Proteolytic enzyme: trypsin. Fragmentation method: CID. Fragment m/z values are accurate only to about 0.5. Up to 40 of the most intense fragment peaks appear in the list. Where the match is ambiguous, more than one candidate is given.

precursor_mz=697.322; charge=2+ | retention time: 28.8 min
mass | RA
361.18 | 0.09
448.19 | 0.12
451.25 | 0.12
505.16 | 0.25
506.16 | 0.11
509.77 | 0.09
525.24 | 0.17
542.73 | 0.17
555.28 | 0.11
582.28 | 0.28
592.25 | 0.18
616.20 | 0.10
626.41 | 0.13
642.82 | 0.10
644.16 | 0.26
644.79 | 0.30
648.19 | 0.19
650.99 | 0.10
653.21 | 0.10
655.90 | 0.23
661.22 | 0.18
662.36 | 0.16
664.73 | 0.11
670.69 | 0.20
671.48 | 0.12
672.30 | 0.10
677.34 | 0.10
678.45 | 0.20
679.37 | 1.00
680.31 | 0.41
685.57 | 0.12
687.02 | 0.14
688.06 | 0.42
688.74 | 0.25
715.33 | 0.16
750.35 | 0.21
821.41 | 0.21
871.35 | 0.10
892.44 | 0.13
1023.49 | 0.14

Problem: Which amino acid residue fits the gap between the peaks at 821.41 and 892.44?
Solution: Between the peaks lies a gap of 71.03, matching alanine (A), for which the residue mass is 71.04.

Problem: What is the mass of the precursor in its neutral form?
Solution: Evaluating 2 × (m/z − 1.00728) gives 1392.629 Da.

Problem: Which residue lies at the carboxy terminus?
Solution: Arginine, i.e. R.

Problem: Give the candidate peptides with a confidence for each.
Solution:
1. EAAVMAAASSGSGER, very high

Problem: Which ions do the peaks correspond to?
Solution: [(361.18, "y3"), (448.19, "y4"), (505.16, "y5"), (506.16, "y5 isotope"), (555.28, "b6-H2O"), (592.25, "y6"), (626.41, "b7-H2O"), (679.37, "y7"), (680.31, "y7 isotope"), (688.06, "precursor-H2O^2"), (715.33, "b8"), (750.35, "y8"), (821.41, "y9"), (871.35, "b10-H2O"), (892.44, "y10"), (1023.49, "y11")]

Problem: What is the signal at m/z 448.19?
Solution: m/z 448.19 is y4: the last 4 residues (SGER), charge 1+.

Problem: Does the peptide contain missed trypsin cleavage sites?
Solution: There are none.

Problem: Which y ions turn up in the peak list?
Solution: y3, y4, y5, y6, y7, y8, y9, y10 and y11.